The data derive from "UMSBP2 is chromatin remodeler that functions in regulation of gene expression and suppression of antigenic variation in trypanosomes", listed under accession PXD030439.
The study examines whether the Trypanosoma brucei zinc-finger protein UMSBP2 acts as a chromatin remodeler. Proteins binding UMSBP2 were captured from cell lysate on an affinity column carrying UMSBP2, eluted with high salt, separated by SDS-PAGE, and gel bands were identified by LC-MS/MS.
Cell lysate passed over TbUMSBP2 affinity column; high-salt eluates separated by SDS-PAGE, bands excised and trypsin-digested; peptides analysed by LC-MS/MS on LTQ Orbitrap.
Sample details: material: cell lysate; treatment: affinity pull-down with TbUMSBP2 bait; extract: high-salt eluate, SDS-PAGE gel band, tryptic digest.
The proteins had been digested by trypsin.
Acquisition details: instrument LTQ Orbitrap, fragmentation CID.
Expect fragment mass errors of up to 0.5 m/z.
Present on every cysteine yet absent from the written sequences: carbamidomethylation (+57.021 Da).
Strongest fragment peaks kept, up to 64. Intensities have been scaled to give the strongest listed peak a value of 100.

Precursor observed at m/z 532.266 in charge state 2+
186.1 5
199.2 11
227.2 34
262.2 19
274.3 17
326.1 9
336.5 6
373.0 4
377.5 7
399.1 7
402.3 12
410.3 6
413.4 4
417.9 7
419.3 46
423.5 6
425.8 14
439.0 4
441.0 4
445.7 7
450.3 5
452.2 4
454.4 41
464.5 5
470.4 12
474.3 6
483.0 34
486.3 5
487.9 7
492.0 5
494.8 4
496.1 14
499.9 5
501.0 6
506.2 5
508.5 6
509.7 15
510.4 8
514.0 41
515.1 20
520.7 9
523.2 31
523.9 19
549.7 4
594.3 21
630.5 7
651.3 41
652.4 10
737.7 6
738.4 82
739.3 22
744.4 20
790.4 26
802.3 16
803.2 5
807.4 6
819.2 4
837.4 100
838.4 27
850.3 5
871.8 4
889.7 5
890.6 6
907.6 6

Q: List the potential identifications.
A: LLVSGGCDSR (very strong)

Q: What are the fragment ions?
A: a2 (199.2), b2 (227.2), y2 (262.2), y6^2 or b3 (326.1), b4 (413.4), y8^2 (419.3), b5 (470.4), prec-H2O^2 (523.2), y5 (594.3), y6 (651.3), y6+i (652.4), y7 (738.4), y7+i (739.3), y8 (837.4), y8+i (838.4)

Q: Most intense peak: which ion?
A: At m/z 837.4 the ion is y8, which denotes the last 8 residues (VSGGCDSR), charge 1+.

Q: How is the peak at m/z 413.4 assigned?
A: Assignment for m/z 413.4: b4, i.e. the first 4 residues (LLVS), charge 1+.

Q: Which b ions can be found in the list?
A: b2, b4 and b5.